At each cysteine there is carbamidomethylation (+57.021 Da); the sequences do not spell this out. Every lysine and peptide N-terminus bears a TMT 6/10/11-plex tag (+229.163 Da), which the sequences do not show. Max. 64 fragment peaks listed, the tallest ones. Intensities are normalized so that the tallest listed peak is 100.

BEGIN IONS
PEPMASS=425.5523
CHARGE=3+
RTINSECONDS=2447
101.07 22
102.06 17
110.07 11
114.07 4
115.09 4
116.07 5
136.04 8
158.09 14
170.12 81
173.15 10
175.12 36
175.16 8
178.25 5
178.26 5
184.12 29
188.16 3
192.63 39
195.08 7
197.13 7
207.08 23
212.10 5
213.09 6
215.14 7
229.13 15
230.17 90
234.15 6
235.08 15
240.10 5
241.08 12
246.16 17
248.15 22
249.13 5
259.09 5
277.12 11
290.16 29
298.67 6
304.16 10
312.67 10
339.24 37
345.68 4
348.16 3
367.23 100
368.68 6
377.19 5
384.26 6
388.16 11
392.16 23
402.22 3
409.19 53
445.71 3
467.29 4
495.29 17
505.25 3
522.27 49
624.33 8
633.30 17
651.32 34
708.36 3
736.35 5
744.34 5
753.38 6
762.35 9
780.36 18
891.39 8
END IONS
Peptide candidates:
  HQEEIM[Dioxidation]AR (0.90)
PTMs: dioxidation on M6; Calculated monoisotopic mass: 1273.6288 Da; Intensity explained: 73%; Bond coverage: 7 of 7; Protein match: 3-dehydroquinate synthase (aroB, B8FQ90); Residues: 203-210; Species: Desulfitobacterium hafniense; Order taken from the database: none
Labelled peaks: y1 +R 175.12, y2 +A 246.16, y3 +M[Dioxidation] 409.19, y4 +I 522.27, y5 +E 651.32, y6 +E 780.36, b1 +H 367.23, b1++ 184.12, b2 +Q 495.29, b2++ 248.15, b3 +E 624.33, b3++ 312.67, b4 +E 753.38, b4++ 377.19, y1-NH3 158.09, y2-NH3 229.13, y3-NH3 392.16, y4-NH3 505.25, y5-H2O 633.30, y6-H2O 762.35, y7-NH3 891.39, y7-H2O++ 445.71, b3-NH3++ 304.16, b4-NH3 736.35, b4-NH3++ 368.68, a1 339.24, a2 467.29, internal M[Dioxidation]A-CO 207.08, internal M[Dioxidation]A 235.08, internal EE-H2O 241.08, internal IM[Dioxidation]-CO 249.13, internal EE 259.09, internal IM[Dioxidation] 277.12, internal IM[Dioxidation]A 348.16, imm. Q 101.07, imm. E 102.06, imm. H 110.07, tag ion 230.17

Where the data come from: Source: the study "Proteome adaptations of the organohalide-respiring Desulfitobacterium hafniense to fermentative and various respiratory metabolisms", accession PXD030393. The sample under study is from Desulfitobacterium hafniense DCB-2. The enzyme used for digestion was trypsin. Data were collected with HCD fragmentation on Orbitrap Fusion Lumos.